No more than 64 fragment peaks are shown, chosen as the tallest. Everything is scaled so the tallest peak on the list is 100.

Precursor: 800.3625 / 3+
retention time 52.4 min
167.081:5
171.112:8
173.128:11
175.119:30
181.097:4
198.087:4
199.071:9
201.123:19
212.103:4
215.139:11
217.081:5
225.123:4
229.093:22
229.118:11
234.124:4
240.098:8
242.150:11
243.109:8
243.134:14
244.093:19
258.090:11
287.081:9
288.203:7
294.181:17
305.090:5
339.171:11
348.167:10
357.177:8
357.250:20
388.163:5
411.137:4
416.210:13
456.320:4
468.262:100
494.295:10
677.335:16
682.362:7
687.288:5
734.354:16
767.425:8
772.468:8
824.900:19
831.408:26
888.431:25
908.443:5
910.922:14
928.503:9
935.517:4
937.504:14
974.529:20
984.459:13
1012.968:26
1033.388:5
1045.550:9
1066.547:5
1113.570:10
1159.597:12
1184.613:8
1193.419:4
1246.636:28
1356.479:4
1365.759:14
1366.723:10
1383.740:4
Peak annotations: 201.123 a2 | 229.118 b2 | 294.181 y2 | 339.171 b3-H2O | 357.177 b3 | 494.295 y4 | 687.288 b6 | 937.504 y8 | 1066.547 y9
First choice: VEQNSEPC[Carbamidomethyl]AGSSSESDLQTVFK
Est. probability: 90%
Modifications: carbamidomethylation on C8
Elemental formula: C98H155N27O41S
Monoisotopic mass: 2398.0594 Da
Share of listed intensity explained: 12%
Backbone bonds with an ion: 7 of 21
From protein: Putative E3 ubiquitin-protein ligase UBR7 (UBR7, Q8N806)
Residues: 253-274
Species: Homo sapiens
Neutral mass: 2398.066 Da
Stretches of unproven order: V1-E2, N4-E6, P7-S13, S15-Q18, T19-V20, F21-K22

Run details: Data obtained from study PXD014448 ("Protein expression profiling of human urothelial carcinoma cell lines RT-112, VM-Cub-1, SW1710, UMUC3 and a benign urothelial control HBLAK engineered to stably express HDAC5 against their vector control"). Sample: Homo sapiens. Conditions of this sample: strain: UM-UC-3; material: cultured cells; genotype: empty vector control; health: urothelial carcinoma; medium: DMEM GlutaMAX with 10% fetal calf serum. Protein cleavage by trypsin. Acquisition details: instrument Q Exactive, fragmentation HCD.